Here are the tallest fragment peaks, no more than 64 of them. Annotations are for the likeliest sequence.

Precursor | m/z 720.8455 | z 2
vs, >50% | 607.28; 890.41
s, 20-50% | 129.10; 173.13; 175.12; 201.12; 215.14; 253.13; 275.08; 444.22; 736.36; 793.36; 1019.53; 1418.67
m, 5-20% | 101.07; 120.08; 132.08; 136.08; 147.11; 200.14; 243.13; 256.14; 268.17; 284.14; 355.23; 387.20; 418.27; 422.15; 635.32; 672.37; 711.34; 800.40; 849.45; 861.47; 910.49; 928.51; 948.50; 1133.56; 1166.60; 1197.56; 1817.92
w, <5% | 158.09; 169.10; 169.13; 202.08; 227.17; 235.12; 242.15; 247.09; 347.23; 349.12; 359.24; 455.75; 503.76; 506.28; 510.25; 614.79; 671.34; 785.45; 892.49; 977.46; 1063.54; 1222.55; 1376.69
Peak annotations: 147.11 -> y1, 347.23 -> y3, 418.27 -> y4, 861.47 -> y8, 948.50 -> y9, 1019.53 -> y10, 1166.60 -> y11, 275.08 -> b2, 422.15 -> b3, 129.10 -> y1-H2O, 247.09 -> a2, 120.08 -> imm F
Best match: NC[+57.0215]FASTNEVASIK - 99%
Calculated mass: 1439.6715 Da
Precursor error: +3.4 ppm
Bond coverage: 7 of 12
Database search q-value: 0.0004
Neutral mass: 1439.676 Da
Order not shown by the fragments: N1-C2, T6-V9, S11-I12

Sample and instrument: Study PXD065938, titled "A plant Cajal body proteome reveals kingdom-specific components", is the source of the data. Source species: Nicotiana benthamiana. The study isolates plant Cajal bodies from Nicotiana benthamiana leaves by fluorescence-activated nuclei and particle sorting of coilin-GFP-labelled particles and profiles them by label-free proteomics against nuclear input and negative-control samples. TurboID proximity labelling with Cajal body proteins as baits, against free TurboID, complements the isolated proteome. The deposited runs are search-engine peak list partitions, each pooling spectra from all samples of one experiment. The sample: material: leaf nuclear fractions and isolated Cajal bodies; extract: fluorescence-activated sorted nuclei and particles, crosslink reversed; method: label-free, Orbitrap Exploris 480, top20 HCD; pooled peak list. The peptides come from proteins digested with trypsin. Where isotope peaks gave a fragment's charge, it was converted to its singly charged m/z.